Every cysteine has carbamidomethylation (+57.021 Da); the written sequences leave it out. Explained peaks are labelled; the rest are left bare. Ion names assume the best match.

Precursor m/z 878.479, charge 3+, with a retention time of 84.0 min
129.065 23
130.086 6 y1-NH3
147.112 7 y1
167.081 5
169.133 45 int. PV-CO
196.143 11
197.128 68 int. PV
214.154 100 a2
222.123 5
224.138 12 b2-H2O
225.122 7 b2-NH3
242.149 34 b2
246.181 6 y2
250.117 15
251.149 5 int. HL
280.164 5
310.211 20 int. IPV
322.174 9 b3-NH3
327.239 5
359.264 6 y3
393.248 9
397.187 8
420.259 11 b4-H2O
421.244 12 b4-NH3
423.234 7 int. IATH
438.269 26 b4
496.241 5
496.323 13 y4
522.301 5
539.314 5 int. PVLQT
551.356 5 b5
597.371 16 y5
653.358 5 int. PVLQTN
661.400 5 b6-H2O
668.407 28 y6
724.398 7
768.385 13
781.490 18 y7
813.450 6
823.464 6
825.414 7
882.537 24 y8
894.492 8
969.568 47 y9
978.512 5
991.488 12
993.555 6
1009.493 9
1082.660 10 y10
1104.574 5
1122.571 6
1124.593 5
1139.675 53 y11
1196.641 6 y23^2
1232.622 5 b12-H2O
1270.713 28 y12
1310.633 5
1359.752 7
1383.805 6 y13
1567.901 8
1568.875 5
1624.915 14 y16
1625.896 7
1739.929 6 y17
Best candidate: QIPVLQTNN[+0.9840]GPSLMGLSTIATHLVK
How sure: 40%

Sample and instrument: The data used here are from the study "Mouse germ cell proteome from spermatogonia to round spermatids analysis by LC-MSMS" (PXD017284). Origin (species): Mus musculus. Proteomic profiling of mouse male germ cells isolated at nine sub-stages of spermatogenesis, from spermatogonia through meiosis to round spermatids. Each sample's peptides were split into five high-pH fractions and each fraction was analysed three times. Lysis in urea/thiourea/SDS buffer, DTT reduction, IAM alkylation, trypsin digestion; high-pH reversed-phase fractionation into five fractions; Ultimate 3000 nanoLC with Q Exactive HF data-dependent MS/MS. Experimental condition: material: male germ cells; fraction: fraction 5. Protease: trypsin. Instrument: Q Exactive HF; fragmentation: HCD.